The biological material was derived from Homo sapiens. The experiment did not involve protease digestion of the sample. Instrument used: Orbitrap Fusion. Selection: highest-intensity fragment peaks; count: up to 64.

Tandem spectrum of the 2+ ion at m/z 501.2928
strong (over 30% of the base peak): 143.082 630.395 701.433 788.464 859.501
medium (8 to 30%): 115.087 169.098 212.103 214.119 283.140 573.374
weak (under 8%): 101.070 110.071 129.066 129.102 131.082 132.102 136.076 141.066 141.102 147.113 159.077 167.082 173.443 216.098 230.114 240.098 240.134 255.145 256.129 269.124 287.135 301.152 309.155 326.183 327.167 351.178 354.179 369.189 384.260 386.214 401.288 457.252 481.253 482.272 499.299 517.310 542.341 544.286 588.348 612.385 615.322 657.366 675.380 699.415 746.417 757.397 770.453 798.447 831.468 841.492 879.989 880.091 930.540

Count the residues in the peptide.
11 residues.

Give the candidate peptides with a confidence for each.
AAASAGATRLL 99%

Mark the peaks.
AG-CO internal (101.070), a2 (115.087), AG internal (129.066), AS-CO internal (131.082), y1 (132.102), AS-H2O internal (141.066), b2 (143.082), AS internal (159.077), AAS-H2O internal (212.103), b3 (214.119), SAG internal (216.098), AAS internal (230.114), b4-H2O (283.140), ASAG internal (287.135), b4 (301.152), b5-H2O (354.179), y3-NH3 (384.260), GATR internal (386.214), y3 (401.288), y5 (573.374), y6-H2O (612.385), y6 (630.395), y7 (701.433), b9 (757.397), y8-H2O (770.453), y8 (788.464), y9-H2O (841.492), y9 (859.501), y10 (930.540)

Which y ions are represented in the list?
y1, y3, y5, y6, y7, y8, y9 and y10.

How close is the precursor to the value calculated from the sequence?
Theoretical m/z = 501.2905, thus error = +4.5 ppm.